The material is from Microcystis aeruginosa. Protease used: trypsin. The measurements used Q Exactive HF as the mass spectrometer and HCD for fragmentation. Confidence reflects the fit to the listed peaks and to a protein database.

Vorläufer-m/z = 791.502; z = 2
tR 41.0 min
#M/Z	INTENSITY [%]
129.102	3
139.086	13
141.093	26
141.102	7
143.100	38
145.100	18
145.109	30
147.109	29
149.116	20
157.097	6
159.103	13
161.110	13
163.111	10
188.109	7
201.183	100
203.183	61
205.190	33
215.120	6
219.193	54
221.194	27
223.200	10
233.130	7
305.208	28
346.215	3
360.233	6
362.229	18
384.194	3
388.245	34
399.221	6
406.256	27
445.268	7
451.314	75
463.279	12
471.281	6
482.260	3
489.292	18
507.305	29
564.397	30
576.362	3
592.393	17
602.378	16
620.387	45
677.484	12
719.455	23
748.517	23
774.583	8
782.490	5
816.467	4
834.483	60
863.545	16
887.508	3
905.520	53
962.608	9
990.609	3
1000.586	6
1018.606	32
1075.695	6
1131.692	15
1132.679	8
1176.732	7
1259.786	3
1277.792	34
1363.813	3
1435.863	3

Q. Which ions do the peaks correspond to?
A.
- y1 +K(+304.21), 451.314
- y2 +L, 564.397
- y3 +L, 677.484
- y4 +A, 748.517
- y5 +D, 863.545
- y6 +V, 962.608
- y7 +L, 1075.695
- y8 +T, 1176.732
- b1 +(+304.21)-T, 406.256
- b2 +T, 507.305
- b3 +L, 620.387
- b4 +V, 719.455
- b5 +D, 834.483
- b6 +A, 905.520
- b7 +L, 1018.606
- b8 +L, 1131.692
- b2-H2O, 489.292
- b3-H2O, 602.378
- b5-H2O, 816.467
- b6-H2O, 887.508
- b7-H2O, 1000.586
- a3, 592.393
- a7, 990.609
- p-H2O++, 782.490
- int. LVDA, 399.221
- tag ion, 305.208

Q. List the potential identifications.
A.
* (+304.21)-TTLVDALLK(+304.21) | 99%

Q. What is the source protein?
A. Large ribosomal subunit assembly factor BipA (bipA, B0JH29), residues 19 to 27.

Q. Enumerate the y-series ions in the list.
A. y1, y2, y3, y4, y5, y6, y7 and y8.